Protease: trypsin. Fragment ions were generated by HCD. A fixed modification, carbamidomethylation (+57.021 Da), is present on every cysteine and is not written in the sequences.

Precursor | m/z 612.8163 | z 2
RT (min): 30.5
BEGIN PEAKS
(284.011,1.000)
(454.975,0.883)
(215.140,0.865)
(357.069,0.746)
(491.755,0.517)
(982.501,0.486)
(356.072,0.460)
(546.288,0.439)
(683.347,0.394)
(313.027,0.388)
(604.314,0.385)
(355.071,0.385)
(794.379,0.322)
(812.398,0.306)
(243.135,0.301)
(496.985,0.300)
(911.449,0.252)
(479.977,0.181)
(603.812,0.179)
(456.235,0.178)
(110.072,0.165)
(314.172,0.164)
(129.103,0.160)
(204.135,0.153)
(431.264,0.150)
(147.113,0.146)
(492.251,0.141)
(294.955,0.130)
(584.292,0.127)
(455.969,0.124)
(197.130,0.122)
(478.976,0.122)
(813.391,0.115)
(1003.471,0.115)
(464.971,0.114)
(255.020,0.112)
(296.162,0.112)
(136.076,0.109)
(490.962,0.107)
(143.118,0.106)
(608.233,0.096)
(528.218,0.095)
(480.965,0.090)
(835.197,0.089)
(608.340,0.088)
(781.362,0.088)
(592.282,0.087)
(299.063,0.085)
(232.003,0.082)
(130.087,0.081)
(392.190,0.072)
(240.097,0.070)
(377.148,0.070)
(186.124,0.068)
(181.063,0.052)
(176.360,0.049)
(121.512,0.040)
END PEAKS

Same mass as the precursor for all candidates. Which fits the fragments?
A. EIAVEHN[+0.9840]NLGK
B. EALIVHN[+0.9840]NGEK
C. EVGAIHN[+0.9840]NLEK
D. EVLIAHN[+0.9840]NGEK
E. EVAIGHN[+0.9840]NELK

EIAVEHN[+0.9840]NLGK, labeled A. b and y ions matched to peaks: 12 for A, 4 for B, 1 for C, 1 for D and 2 for E.

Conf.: 95%
Ion assignments: 147.113: y_1, 204.135: y_2, 431.264: y_4, 546.288: y_5, 683.347: y_6, 812.398: y_7, 456.235: y_8(2+), 982.501: y_9, 491.755: y_9(2+), 243.135: b_2, 314.172: b_3, 794.379: b_7, 129.103: y_1-H2O, 130.087: y_1-NH3, 186.124: y_2-H2O, 296.162: b_3-H2O, 215.140: a_2, 603.812: prec-H2O(2+), 110.072: immonium H